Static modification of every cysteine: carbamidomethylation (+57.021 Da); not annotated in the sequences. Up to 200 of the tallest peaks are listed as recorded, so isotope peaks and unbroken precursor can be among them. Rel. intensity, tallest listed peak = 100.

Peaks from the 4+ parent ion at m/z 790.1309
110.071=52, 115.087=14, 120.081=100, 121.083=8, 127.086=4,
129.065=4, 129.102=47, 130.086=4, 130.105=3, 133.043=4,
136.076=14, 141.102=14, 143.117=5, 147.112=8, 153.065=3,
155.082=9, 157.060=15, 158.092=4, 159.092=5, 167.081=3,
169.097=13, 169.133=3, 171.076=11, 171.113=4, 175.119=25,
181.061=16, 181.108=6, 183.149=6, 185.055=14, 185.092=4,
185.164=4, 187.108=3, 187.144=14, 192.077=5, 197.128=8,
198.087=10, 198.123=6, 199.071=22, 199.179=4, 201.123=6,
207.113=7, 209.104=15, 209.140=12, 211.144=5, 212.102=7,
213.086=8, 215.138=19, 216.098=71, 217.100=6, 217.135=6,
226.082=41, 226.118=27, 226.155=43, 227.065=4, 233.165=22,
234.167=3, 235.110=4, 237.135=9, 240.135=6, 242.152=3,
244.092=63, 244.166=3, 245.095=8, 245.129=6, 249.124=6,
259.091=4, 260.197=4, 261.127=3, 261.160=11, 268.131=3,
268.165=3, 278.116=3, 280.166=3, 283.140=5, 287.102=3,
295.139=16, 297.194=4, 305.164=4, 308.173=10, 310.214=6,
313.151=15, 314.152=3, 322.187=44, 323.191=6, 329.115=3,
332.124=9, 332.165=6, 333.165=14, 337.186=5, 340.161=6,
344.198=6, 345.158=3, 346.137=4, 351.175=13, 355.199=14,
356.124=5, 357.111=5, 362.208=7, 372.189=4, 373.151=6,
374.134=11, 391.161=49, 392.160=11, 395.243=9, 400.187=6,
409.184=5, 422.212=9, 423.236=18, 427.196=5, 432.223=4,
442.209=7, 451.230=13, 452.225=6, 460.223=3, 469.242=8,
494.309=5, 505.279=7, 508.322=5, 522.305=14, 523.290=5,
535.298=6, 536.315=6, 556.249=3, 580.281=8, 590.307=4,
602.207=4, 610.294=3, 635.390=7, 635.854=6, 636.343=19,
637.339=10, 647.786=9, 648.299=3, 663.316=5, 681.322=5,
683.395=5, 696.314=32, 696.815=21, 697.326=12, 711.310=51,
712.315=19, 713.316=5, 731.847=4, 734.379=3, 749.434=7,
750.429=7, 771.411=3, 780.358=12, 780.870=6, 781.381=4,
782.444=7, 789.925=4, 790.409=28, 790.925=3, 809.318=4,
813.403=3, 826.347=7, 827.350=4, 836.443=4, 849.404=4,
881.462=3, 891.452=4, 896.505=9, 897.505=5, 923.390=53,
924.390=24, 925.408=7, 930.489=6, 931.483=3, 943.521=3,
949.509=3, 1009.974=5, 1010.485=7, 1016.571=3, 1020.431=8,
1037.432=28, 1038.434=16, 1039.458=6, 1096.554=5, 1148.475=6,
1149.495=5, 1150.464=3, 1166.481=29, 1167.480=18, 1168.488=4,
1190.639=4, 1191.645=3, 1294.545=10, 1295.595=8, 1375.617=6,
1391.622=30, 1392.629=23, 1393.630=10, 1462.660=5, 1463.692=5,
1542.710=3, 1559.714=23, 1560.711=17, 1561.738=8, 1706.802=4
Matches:
1) NEFITLAHVNPQSFPAPKENPDMEEFR: 99%
Modified residues: none | Elemental formula: C141H209N37O44S | Calculated mass: 3156.4975 Da | Error: -0.9 ppm | Order not fixed by the main ion series: N1-E2, I4-N10, P11-F14, P21-D22, M23-E24
Annotation:
120.081 immonium F
216.098 a2
244.092 b2
923.390 y7
110.071 immonium H
711.310 y5
391.161 b3
322.187 y2
226.155 int. PK
226.082 b2-18
696.314 y11(2+)
1391.622 y11
1166.481 y9
1037.432 y8
226.118 y3(2+)
175.119 y1
924.390 y7 isotope
1392.629 y11 isotope
1559.714 y13
233.165 int. FI-28
696.815 y11(2+) isotope
712.315 y5 isotope
215.138 int. IT
423.236 int. TLAH
1167.480 y9 isotope
1560.711 y13 isotope
295.139 int. PQS-18
1038.434 y8 isotope
313.151 int. PQS
209.104 int. AH
141.102 int. PA-28
187.144 int. IT-28
355.199 int. PKE
351.175 int. HVN
451.230 y3
169.097 int. PA
209.140 int. HV-28
780.358 y13(2+)
374.134 b3-17
261.160 int. FI
1393.630 y11 2nd isotope
308.173 int. AHV
647.786 y10(2+)
422.212 int. AHVN
237.135 int. HV
245.095 b2 isotope
469.242 int. PKEN
121.083 immonium F isotope
213.086 int. PD
197.128 int. IT-18
212.102 int. NP
362.208 int. FIT
1010.485 y17(2+) isotope
323.191 y2 isotope
344.198 int. FIT-18
1148.475 y9-18
245.129 int. FP
181.108 int. AH-28
373.151 b3-18
217.100 a2 isotope
217.135 int. FP-28
340.161 int. NPQ
1462.660 y12
427.196 int. NPQS
337.186 int. PKE-18
523.290 int. PAPKE
713.316 y5 2nd isotope
1009.974 y17(2+)
681.322 int. PKENPD
158.092 y1-17
305.164 y2-17
602.207 int. PDMEE
809.318 y6-17
227.065 b2-17
297.194 int. APK
372.189 int. KEN
1168.488 y9 2nd isotope
185.092 int. PD-28
259.091 int. EE
314.152 int. PQS isotope
234.167 int. FI-28 isotope

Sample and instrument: Ions fragmented via HCD. Material: synthetic peptides.